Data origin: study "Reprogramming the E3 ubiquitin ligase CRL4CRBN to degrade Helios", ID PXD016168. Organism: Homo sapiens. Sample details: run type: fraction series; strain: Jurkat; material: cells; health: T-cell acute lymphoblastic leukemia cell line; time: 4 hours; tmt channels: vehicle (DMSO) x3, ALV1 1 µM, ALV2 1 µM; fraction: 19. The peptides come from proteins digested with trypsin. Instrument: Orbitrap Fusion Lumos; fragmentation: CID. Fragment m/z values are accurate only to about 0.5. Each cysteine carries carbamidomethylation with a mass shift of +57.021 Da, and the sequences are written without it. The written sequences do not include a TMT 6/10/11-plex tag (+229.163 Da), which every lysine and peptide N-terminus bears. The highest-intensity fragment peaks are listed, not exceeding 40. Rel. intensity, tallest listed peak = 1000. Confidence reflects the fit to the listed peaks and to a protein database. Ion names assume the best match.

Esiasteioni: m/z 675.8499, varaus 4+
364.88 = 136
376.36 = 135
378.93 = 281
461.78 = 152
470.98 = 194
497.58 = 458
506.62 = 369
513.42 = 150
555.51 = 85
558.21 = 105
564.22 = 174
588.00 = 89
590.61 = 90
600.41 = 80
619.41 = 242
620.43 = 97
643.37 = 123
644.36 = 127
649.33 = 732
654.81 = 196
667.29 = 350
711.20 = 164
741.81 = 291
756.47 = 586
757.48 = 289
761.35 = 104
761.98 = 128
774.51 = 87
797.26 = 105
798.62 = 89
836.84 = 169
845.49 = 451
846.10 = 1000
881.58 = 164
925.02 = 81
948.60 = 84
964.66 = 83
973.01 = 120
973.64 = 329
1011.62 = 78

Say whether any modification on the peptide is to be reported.
No reportable modification.

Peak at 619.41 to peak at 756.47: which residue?
Between the peaks lies a gap of 137.06, matching histidine (H), for which the residue mass is 137.06.

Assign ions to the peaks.
ion	m/z
y1	376.36
b5^2	378.93
b7^2	470.98
b8^2	506.62
y2	513.42
y16^3	564.22
y17^3	588.00
b10^2	590.61
y3	600.41
b4	619.41
b4 M+1	620.43
y19^3	649.33
y12^2	667.29
y13^2	711.20
b14^2	741.81
b5	756.47
b5 M+1	757.48
y14^2	761.35
y5	774.51
y15^2	797.26
y16^2	845.49
y7	948.60
y19^2	973.01
b8	1011.62

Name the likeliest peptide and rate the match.
GQGFHPSAPATSGGLSASSSSSHK
Confidence: 99%

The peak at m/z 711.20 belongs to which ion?
The peak at m/z 711.20 comes from y13^2, that is, the last 13 residues (SGGLSASSSSSHK), charge 2+.